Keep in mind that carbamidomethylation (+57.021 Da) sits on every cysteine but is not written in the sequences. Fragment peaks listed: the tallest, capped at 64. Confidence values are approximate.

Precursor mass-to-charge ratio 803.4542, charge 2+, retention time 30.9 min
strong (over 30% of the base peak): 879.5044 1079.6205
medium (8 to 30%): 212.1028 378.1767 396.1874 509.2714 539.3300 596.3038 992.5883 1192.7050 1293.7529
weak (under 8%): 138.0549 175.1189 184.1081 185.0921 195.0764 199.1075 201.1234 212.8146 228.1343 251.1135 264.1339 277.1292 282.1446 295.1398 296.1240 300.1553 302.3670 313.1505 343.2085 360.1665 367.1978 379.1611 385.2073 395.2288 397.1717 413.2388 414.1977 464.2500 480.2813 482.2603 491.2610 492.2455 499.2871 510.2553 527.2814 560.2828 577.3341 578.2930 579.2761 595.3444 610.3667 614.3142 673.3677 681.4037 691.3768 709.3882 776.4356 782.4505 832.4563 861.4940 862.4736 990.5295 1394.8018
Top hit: NPTTISLPTAAPVPAR
Probability correct: 99%
Could also be: none
Modified residues: none
Molecular formula: C71H120N20O22
Theoretical neutral mass: 1604.8886 Da
Cleavages seen: 12 of 15
Peaks accounted for: {"175.12": "y1+", "184.11": "a2+", "195.08": "b2-NH3+", "199.11": "PT internal", "201.12": "IS internal", "212.10": "b2+", "282.14": "PTT-H2O internal", "295.14": "b3-H2O+", "296.12": "b3-NH3+", "300.16": "PTT internal", "313.15": "b3+", "343.21": "y3+", "396.19": "b4-H2O+", "397.17": "b4-NH3+", "413.24": "PTTI internal", "414.20": "b4+", "499.29": "a5+", "509.27": "b5-H2O+", "510.26": "b5-NH3+", "527.28": "b5+", "539.33": "y5+", "596.30": "b6-H2O+", "610.37": "y6+", "614.31": "b6+", "681.40": "y7+", "709.39": "b7-H2O+", "782.45": "y8+", "861.49": "y9-H2O+", "862.47": "y9-NH3+", "879.50": "y9+", "992.59": "y10+", "1079.62": "y11+", "1192.71": "y12+", "1293.75": "y13+", "1394.80": "y14+"}

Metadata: Species of origin: Legionella pneumophila. Digestion: trypsin. The instrument was Q Exactive, and the fragmentation method was HCD.